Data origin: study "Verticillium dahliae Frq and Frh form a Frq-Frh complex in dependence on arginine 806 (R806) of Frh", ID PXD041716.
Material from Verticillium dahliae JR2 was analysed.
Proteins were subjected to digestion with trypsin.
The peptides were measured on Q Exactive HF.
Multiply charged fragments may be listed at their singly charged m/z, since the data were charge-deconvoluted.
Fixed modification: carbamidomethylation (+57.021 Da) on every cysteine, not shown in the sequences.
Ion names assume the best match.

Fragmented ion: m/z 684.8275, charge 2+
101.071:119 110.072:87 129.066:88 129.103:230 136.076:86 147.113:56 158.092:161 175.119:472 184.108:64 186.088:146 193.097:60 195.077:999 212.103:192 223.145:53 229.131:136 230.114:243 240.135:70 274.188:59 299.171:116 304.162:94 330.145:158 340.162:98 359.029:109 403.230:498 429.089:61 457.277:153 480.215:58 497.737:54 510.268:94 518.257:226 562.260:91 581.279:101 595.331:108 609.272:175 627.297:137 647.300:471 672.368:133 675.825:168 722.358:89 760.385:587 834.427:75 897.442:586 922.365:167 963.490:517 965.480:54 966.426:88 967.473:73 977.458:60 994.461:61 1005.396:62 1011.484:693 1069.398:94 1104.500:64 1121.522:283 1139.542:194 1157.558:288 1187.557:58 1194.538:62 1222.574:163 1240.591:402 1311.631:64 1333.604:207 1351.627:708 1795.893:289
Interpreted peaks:
y1	175.12
y2	304.16
y3	403.23
y4	518.26
y5	647.30
y6	760.39
y7	897.44
y8	1011.48
y9	1139.54
y10	1240.59
y11	1311.63
b2	129.07
b3	230.11
b6	609.27
b7	722.36
b9	966.43
b11	1194.54
y1-NH3	158.09
y8-NH3	994.46
y8-NH3 2+	497.74
y10-H2O	1222.57
b3-H2O	212.10
b4-H2O	340.16
a2	101.07
a6	581.28
prec-H2O 2+	675.83
H immonium	110.07
Ranking:
- GATQNHLEDVER	high
Formula: C55H89N19O22
Mass error: -1.8 ppm
Observed mass: 1367.640 Da